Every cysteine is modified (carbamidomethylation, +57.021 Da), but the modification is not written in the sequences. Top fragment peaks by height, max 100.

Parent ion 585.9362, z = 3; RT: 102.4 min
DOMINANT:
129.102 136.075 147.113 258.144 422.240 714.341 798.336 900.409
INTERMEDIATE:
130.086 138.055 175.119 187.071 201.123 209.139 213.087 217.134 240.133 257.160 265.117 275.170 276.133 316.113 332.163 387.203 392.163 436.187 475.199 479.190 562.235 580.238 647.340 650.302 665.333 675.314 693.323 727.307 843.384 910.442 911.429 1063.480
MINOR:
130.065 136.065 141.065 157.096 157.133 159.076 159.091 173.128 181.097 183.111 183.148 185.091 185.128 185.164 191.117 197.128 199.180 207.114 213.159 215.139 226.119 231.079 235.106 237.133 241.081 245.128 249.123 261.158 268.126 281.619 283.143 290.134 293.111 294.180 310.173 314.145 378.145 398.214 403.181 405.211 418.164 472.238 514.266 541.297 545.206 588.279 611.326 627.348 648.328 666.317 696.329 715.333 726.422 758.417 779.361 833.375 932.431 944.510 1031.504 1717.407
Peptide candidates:
1) SPFM[+15.9949]TLYGEEYFQK (99%)
Modified residues: oxidation on M4
Theoretical neutral mass: 1754.7862 Da
Matched intensity: 60%
Bonds covered: 11 of 13
Observed mass: 1754.787 Da
Order not shown by the fragments: S1-P2, E10-Y11
Peak assignments:
147.113  y1
275.170  y2
422.240  y3
714.341  y5
843.384  y6
900.409  y7
1063.480  y8
185.091  b2
332.163  b3
479.190  b4
580.238  b5
693.323  b6
129.102  y1-H2O
130.086  y1-NH3
257.160  y2-H2O
258.144  y2-NH3
405.211  y3-NH3
696.329  y5-H2O
314.145  b3-H2O
562.235  b5-H2O
675.314  b6-H2O
157.096  a2
665.333  a6
159.076  internal-GE-CO
187.071  internal-GE
197.128  internal-TL-H2O
215.139  internal-TL
217.134  internal-PF-CO
245.128  internal-PF
265.117  internal-EY-CO
276.133  internal-FQ
293.111  internal-EY
316.113  internal-GEE
392.163  internal-PFM[+15.9949]
136.075  Imm-Y

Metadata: The analysed material came from Mytilus edulis. Proteolysis was carried out with trypsin. The spectra were recorded on Q Exactive.